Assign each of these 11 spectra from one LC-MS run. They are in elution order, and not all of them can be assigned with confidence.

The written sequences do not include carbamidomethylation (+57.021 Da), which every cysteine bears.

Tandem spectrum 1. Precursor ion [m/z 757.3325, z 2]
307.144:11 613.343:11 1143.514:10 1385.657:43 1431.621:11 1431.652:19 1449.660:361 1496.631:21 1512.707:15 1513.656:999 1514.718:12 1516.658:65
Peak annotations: 307.144 y2 +CK | 613.343 b5 | 1143.514 b11-CH4SO | 1513.656 p
Assignment: LRNQTGAGM(ox)M(ox)DCK, low

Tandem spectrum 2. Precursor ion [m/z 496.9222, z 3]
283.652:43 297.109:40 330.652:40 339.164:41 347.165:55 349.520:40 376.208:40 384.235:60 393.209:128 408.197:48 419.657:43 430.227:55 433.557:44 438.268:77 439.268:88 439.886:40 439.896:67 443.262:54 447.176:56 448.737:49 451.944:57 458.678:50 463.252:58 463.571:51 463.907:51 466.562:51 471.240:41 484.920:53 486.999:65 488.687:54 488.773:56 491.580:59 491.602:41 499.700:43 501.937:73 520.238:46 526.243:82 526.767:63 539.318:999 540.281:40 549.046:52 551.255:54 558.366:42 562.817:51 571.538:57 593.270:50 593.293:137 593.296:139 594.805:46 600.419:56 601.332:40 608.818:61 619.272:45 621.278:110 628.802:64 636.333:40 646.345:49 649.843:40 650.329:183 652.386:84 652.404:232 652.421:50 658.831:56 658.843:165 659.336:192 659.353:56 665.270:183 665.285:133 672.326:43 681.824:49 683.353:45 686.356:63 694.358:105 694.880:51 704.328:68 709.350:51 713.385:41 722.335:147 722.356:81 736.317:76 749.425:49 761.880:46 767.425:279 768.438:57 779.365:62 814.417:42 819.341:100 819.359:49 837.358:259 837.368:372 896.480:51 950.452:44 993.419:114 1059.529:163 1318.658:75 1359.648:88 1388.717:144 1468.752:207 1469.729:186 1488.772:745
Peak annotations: 438.268 y3 +YKK | 539.318 y4 +T | 652.404 y5 +I | 767.425 y6 +D | 896.480 y7 +E | 448.737 y7^2+ | 1059.529 y8 +Y | 658.843 y10^2+ +KE | 694.358 y11^2+ +A | 430.227 b4 | 593.293 b5 +Y | 722.335 b6 +E | 837.358 b7 +D | 950.452 b8 +I | 526.243 b9^2+ +T | 749.425 y6-H2O | 649.843 y10-H2O^2+ | 650.329 y10-NH3^2+ | 704.328 b6-H2O | 819.359 b7-H2O
Assignment: TAKEYEDITYKK, very high
Modifications: none
Intensity explained: 34%
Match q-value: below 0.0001
Protein: 1,4-dihydroxy-2-naphthoyl-CoA synthase (menB, A0A3M7L7V9)
Protein's organism: Chryseobacterium nematophagum

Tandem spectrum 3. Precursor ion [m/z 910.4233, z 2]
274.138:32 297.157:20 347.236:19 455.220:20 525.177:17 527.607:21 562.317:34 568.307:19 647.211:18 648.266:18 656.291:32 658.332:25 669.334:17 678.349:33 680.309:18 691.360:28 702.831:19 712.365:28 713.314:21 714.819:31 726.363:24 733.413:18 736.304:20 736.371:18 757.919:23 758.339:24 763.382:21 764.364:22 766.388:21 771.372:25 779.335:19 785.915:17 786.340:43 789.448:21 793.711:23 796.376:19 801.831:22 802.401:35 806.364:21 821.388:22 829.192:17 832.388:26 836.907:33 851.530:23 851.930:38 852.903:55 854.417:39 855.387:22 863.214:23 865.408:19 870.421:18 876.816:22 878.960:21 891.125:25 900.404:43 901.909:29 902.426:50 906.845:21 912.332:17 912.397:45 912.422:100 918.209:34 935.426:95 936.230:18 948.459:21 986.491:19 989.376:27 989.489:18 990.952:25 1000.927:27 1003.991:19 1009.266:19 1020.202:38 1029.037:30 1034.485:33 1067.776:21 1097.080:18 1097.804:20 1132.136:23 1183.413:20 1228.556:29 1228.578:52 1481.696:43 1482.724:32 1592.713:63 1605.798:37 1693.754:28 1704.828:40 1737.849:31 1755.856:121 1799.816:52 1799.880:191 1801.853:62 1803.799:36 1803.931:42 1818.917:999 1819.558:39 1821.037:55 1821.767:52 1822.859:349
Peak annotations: 562.317 y4 | 691.360 y5 +E | 935.426 y7 +DE | 1034.485 y8 +V | 1228.578 y10 +GH | 796.376 y13^2+ +SFE | 1704.828 y14 +I | 852.903 y14^2+ | 786.340 b7 | 802.401 y6-H2O | 901.909 p-NH3^2+
Assignment: DISFEGHVDEEQMKR, high
Modifications: none
Intensity explained: 10%
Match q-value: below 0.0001
Protein: OsmC family peroxiredoxin (D1632_15315, A0A3M7LA79)
Protein's organism: Chryseobacterium nematophagum

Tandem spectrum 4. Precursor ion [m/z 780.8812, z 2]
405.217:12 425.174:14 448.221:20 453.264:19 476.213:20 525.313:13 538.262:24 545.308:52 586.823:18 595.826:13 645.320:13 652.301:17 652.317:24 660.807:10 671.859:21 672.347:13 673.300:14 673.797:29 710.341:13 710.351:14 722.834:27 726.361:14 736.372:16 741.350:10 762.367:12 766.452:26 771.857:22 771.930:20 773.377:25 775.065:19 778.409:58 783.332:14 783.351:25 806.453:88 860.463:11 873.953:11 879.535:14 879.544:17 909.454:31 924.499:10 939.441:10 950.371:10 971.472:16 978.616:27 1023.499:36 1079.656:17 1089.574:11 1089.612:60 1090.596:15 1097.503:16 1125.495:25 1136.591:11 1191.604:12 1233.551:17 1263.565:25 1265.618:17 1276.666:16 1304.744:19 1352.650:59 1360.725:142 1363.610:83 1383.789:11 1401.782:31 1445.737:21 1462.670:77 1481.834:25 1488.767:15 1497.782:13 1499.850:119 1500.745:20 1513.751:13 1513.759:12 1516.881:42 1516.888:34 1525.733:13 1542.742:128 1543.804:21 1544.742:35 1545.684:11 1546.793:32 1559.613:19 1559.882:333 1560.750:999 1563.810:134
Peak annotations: 405.217 y3 +TER | 778.409 y6 +PYI | 909.454 y7 +M | 1023.499 y8 +N | 1136.591 y9 +L | 1265.618 y10 +E | 1352.650 y11 +S | 425.174 b4 | 538.262 b5 +L | 652.301 b6 +N | 783.351 b7 +M | 771.857 p-H2O^2+ | 1560.750 p
Assignment: HASELNMPYITER, high
Modifications: none
Intensity explained: 36%
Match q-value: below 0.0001
Protein: Small ribosomal subunit protein uS2 (rpsB, A0A3M7TK52)
Protein's organism: Chryseobacterium nematophagum

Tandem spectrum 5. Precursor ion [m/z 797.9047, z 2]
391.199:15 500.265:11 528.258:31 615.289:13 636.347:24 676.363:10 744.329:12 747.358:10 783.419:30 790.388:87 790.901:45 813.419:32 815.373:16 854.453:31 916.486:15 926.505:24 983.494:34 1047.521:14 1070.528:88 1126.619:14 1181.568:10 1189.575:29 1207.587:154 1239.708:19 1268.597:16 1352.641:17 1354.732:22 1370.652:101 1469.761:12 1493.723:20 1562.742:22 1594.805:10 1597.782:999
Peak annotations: 916.486 y9 | 1047.521 y10 +M | 1207.587 b11 | 1189.575 b11-H2O
Assignment: LFDTAMDVVSQGGVR, low

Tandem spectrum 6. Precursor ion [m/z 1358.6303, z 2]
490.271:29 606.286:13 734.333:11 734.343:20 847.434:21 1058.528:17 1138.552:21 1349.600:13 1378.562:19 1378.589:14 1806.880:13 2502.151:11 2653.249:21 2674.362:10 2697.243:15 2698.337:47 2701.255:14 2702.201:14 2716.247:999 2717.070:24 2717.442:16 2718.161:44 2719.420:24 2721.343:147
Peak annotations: 490.271 y4 | 1058.528 y10 | 1378.589 y12 +CC | 606.286 b5 | 734.343 b6 +Q | 847.434 b7 +I | 1138.552 b10 +GYA | 1349.600 p-H2O^2+ | 2716.247 p
Assignment: SQNYLQIGYASICCGPPSTEPVM(ox)K, high
Modifications: oxidation on M23
Intensity explained: 73%
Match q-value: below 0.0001

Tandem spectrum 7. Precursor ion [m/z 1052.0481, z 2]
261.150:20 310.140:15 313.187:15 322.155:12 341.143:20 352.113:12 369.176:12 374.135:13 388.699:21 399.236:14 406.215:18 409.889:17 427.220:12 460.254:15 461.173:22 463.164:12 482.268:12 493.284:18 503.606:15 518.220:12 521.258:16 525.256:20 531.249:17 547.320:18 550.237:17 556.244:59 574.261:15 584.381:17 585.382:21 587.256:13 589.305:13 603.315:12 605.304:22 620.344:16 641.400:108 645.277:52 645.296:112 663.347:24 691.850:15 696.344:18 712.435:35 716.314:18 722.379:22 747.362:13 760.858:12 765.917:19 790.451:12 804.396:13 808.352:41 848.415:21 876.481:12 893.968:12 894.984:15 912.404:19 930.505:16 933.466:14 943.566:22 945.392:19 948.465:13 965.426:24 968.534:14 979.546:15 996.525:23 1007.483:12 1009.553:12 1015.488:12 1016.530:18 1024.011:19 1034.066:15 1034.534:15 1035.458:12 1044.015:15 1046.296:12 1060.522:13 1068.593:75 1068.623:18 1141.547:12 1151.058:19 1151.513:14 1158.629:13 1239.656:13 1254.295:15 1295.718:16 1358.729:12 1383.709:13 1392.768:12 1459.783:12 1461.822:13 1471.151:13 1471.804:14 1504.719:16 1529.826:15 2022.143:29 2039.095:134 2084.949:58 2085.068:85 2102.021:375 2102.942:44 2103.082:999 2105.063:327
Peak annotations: 584.381 y5 | 641.400 y6 +G | 712.435 y7 +A | 1068.593 y11 | 1295.718 y13 +NL | 1529.826 y15 +AY | 374.135 b3 +M(ox)PE | 461.173 b4 +S | 574.261 b5 +I | 645.296 b6 +A | 808.352 b7 +Y | 310.140 b3-CH4SO | 556.244 b5-H2O | 2103.082 p
Assignment: M(ox)PESIAYNLGGELAGPLINK, high
Modifications: oxidation on M1
Intensity explained: 40%
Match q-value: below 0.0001

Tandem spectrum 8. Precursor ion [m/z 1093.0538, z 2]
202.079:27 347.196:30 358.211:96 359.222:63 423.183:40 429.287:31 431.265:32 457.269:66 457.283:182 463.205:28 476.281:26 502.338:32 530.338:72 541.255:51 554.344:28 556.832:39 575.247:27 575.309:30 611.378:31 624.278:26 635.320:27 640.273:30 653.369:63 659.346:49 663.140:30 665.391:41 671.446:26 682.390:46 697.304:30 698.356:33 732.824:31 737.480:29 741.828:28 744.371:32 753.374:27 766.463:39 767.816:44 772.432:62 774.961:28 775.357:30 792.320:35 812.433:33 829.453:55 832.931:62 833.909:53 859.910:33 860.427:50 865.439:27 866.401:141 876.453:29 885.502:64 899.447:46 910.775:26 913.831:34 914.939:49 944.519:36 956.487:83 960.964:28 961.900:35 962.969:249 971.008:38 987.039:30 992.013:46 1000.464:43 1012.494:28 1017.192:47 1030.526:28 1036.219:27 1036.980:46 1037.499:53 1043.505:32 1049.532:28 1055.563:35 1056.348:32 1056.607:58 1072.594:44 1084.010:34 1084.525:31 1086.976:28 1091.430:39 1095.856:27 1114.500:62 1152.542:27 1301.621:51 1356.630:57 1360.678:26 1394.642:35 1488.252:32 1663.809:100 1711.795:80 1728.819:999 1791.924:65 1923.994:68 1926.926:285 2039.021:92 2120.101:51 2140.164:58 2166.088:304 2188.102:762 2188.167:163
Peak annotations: 1000.464 y8 | 1114.500 y9 +N | 1356.630 y11 +EL | 1728.819 y15 | 962.969 y17^2+ +PV | 358.211 b3 +LFP | 457.283 b4 +V | 554.344 b5 +P | 682.390 b7 +GA | 829.453 b8 +F | 1711.795 y15-NH3 | 429.287 a4 | 1084.525 p-NH3^2+
Assignment: LFPVPGAFELNFASM(ox)QLCK, high
Modifications: oxidation on M15
Intensity explained: 28%
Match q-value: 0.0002
Protein: 6,7-dimethyl-8-ribityllumazine synthase (ribH, A0A3M7LFM8)
Protein's organism: Chryseobacterium nematophagum

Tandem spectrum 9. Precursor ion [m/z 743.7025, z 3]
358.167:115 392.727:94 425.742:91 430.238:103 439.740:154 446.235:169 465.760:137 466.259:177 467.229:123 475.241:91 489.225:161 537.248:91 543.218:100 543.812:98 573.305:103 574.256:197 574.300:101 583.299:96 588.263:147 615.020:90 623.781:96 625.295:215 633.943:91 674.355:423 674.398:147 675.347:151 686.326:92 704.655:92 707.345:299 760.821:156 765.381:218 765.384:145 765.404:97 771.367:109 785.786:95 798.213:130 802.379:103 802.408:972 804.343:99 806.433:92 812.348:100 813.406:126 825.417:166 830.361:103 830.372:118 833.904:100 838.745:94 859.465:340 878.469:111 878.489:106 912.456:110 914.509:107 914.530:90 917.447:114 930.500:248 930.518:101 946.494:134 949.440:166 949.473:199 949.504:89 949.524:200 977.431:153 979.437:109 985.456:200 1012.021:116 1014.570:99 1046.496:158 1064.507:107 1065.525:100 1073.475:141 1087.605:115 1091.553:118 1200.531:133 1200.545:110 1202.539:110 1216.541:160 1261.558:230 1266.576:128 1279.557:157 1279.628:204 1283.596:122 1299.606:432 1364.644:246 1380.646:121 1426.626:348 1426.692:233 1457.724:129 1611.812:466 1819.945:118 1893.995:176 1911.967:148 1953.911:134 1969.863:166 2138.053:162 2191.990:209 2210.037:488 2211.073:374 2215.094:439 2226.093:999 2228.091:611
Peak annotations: 825.417 y7 | 985.456 y8 +C | 1200.545 y11 +GAS | 1299.606 y12 +V | 674.398 b6 | 859.465 b9 +GAG | 430.238 b9^2+ | 930.500 b10 +A | 465.760 b10^2+ | 543.812 b12^2+ +VG | 392.727 b8-H2O^2+ | 1457.724 b16-H2O
Assignment: M(ox)KVTVVGAGAVGASCAEYIAMK, high
Modifications: oxidation on M1
Intensity explained: 12%
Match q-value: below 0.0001
Protein: Malate dehydrogenase (D1631_07460, A0A3M7LBH1)
Protein's organism: Chryseobacterium nematophagum
Likely also present: QSHGLELIASENFVSENVMK (3+, m/z 744.70): 707.345 y6 | 878.469 b8 | 1279.628 b12 | 1283.596 y11 | 1426.692 b13

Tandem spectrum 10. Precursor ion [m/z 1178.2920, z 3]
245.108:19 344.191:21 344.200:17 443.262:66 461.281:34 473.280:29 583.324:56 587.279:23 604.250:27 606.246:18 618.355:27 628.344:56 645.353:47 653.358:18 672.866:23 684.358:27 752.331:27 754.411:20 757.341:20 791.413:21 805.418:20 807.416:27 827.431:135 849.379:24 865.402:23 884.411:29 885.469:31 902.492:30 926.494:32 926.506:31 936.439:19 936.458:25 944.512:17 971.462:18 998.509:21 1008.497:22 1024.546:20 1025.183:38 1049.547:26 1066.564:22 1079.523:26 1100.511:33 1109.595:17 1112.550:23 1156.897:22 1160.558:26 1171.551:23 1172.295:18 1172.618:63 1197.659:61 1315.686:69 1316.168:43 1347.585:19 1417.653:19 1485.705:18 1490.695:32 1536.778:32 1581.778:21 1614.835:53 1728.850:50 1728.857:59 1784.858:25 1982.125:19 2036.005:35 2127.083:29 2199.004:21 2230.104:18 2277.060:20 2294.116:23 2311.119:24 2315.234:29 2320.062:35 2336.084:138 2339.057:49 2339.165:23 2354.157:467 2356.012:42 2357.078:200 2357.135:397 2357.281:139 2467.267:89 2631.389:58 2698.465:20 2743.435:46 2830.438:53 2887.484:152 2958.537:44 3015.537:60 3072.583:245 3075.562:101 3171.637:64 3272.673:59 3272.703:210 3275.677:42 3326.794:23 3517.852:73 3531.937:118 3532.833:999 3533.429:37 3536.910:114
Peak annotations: 1197.659 y12 | 672.866 y13^2+ +F | 807.416 y16^2+ +GPD | 1728.857 y17 +D | 2354.157 y23 | 2467.267 y24 +I | 1315.686 y25^2+ +Y | 2743.435 y26 +L | 2830.438 y27 +S | 2887.484 y28 +G | 2958.537 y29 +A | 3015.537 y30 +G | 3072.583 y31 +G | 1536.778 y31^2+ | 3171.637 y32 +V | 3272.673 y33 +T | 461.281 b4 | 1066.564 b11 | 754.411 y8-NH3 | 344.200 b3-H2O | 443.262 b4-H2O | 628.344 b7-H2O | 885.469 b10-H2O | 1172.295 p-H2O^3+ | 1172.618 p-NH3^3+ | 3532.833 p
Assignment: FITVGGAGSLYIGEVQLVDGPDFPSEIKPGATAAR, high
Modifications: none
Intensity explained: 46%
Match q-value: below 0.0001

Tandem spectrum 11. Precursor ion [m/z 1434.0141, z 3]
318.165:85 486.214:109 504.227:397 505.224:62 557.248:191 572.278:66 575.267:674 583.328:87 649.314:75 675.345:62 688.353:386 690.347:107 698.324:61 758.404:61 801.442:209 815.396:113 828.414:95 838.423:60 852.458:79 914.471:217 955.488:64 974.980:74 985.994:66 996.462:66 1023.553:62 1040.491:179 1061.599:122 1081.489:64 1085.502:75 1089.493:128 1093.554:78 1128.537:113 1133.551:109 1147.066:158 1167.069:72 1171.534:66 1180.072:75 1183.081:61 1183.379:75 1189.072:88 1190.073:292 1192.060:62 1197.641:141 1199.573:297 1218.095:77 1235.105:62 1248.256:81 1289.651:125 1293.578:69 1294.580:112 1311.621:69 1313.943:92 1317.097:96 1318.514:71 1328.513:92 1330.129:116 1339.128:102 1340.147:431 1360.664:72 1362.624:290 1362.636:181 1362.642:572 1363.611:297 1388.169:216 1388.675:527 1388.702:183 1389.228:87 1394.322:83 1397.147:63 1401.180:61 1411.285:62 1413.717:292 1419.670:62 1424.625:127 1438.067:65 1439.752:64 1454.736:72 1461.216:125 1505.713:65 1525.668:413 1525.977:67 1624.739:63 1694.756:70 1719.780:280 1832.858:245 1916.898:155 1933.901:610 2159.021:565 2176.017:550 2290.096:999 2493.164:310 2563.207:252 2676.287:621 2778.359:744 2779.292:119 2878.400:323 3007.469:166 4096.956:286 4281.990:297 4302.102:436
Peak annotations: 318.165 y3 +LDA | 504.227 y5 +GE | 575.267 y6 +A | 688.353 y7 +I | 801.442 y8 +I | 1133.551 y11 +SMN | 1293.578 y12 +C | 1424.625 y13 +M | 1525.668 y14 +T | 1624.739 y15 +V | 1128.537 b8 | 1199.573 b9 +A | 1362.624 b10 +Y | 1719.780 b13 +PEM | 1832.858 b14 +I | 1933.901 b15 +T | 2290.096 b19 | 1189.072 b20^2+ +S | 2563.207 b22 +DA | 2676.287 b23 +I | 1388.169 b24^2+ +V | 3007.469 b26 +TM | 486.214 y5-H2O | 557.248 y6-H2O | 1916.898 b15-NH3 | 2159.021 b18-H2O | 1180.072 b20-H2O^2+ | 1330.129 b23-NH3^2+ | 572.278 internal PEMIT | 1388.675 b24^2+ iso1
Assignment: RPCFIYYQAYPEMITGSVISDAIVTMCSMNIIAGELDA, very high
Modifications: only the fixed ones
Intensity explained: 46%
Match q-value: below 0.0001
Protein: NADH-quinone oxidoreductase subunit D (nuoD, A0A3M7LFQ2)
Protein's organism: Chryseobacterium nematophagum

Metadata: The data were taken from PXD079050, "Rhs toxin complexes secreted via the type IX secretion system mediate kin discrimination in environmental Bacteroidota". The sample material stems from Chryseobacterium nematophagum. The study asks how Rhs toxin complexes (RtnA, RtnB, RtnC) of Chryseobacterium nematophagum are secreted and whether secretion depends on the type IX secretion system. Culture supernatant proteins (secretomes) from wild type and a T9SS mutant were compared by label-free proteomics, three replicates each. Sample conditions: material: culture supernatant (secreted proteins); time: overnight culture; extract: TCA precipitation. The digesting enzyme was trypsin. The spectra were recorded on timsTOF HT.